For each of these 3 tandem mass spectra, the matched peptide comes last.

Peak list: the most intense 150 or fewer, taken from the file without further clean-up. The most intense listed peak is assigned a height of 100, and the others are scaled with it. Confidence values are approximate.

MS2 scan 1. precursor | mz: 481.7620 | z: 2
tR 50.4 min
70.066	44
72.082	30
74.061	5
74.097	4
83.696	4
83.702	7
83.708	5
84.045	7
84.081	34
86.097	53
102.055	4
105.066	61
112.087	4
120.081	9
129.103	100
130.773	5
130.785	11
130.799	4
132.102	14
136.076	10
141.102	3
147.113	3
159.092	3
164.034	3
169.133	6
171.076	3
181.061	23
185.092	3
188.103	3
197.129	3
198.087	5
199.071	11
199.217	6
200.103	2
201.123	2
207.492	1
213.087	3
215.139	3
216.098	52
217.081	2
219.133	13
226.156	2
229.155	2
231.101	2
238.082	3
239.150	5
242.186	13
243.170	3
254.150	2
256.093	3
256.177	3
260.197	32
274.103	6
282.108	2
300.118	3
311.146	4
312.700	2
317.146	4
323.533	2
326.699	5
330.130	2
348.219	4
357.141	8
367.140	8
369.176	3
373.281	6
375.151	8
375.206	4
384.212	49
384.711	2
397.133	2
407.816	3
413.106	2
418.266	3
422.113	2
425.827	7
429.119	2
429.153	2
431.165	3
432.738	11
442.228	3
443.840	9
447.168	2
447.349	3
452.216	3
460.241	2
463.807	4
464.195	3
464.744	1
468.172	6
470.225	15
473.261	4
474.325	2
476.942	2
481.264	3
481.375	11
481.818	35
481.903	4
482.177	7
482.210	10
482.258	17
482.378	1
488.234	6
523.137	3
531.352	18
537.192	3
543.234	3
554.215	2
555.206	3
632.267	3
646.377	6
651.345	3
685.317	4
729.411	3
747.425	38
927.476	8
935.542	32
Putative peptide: SQTDGTLKI
Assignment confidence: confident, 99%
PTMs: none | Monoisotopic mass: 961.5080 Da | Mass error: +1.5 ppm
Identified fragments:
74.061	T immonium
84.045	Q-17 immonium
84.081	K-17 immonium
86.097	L/I immonium
132.102	y1
188.103	a2
198.087	b2-18
199.071	b2-17
216.098	b2
229.155	y4-17^2
242.186	y2-18
243.170	y2-17
256.093	internal TDG-18
260.197	y2
274.103	internal TDG
300.118	b3-17
317.146	b3
373.281	y3
375.151	internal TDGT
474.325	y4
531.352	y5
646.377	y6
685.317	b7-18
729.411	y7-18
747.425	y7

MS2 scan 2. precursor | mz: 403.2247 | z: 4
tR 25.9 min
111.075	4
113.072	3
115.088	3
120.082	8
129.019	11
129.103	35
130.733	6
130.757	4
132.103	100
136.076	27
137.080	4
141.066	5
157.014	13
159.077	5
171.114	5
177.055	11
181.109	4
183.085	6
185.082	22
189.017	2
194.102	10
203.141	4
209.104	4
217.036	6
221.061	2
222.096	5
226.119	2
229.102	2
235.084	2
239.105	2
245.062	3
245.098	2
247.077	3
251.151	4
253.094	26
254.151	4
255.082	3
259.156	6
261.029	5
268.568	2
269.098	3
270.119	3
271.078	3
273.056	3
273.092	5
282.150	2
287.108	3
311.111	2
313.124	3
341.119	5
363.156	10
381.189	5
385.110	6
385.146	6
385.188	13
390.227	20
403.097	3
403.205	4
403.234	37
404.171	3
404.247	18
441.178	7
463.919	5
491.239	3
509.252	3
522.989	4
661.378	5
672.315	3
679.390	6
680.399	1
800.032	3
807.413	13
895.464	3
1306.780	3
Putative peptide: HDKQYKKAHLGTAL
Assignment confidence: probable, 90%
PTMs: none | Monoisotopic mass: 1608.8736 Da | Mass error: -2.4 ppm
Identified fragments:
132.103	y1
136.076	Y immonium
137.080	Y immonium iso1
203.141	y2
235.084	b2-18
253.094	b2
381.189	b3
491.239	b4-18
509.252	b4
672.315	b5

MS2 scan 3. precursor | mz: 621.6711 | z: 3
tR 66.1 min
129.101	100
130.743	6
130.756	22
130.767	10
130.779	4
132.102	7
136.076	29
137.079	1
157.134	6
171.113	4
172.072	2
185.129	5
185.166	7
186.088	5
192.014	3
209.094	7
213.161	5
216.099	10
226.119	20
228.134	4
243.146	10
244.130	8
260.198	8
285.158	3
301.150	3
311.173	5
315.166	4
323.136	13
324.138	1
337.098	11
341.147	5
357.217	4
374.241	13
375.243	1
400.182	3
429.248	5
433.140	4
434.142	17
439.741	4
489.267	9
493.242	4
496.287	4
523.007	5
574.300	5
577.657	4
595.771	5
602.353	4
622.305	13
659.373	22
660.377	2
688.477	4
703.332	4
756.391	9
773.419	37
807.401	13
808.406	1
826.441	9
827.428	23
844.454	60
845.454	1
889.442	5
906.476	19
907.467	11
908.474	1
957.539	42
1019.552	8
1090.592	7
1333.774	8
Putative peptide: KDGKYSQVLANGLDNKL
Assignment confidence: confident, 99%
PTMs: none | Monoisotopic mass: 1861.9898 Da | Mass error: +0.9 ppm
Identified fragments:
132.102	y1
136.076	Y immonium
137.079	Y immonium iso1
157.134	internal LA-28
171.113	internal GL
172.072	internal NG
185.129	internal LA
185.166	internal VL-28
186.088	internal AN
213.161	internal VL
216.099	internal SQ
226.119	b2-18
228.134	internal QV
243.146	internal NK
244.130	b2
260.198	y2
285.158	internal NGL
301.150	b3
315.166	internal SQV
357.217	y3-17
374.241	y3
375.243	y3 iso1
400.182	internal NGLD
429.248	b4
489.267	y4
574.300	b5-18
602.353	y5
659.373	y6
660.377	y6 iso1
756.391	y7-17
773.419	y7
807.401	b7
808.406	b7 iso1
826.441	y8-18
827.428	y8-17
844.454	y8
845.454	y8 iso1
889.442	b8-17
906.476	b8
957.539	y9
1019.552	b9
1090.592	b10

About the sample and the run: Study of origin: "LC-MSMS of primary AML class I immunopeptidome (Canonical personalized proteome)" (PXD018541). Origin (species): Homo sapiens. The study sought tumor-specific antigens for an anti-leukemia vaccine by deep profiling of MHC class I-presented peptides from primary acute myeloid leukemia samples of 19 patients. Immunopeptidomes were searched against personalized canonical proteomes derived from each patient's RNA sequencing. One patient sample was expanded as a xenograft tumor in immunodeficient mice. Was there a digestion step? No, the peptides were measured without protease treatment. The peptides were measured on Q Exactive HF.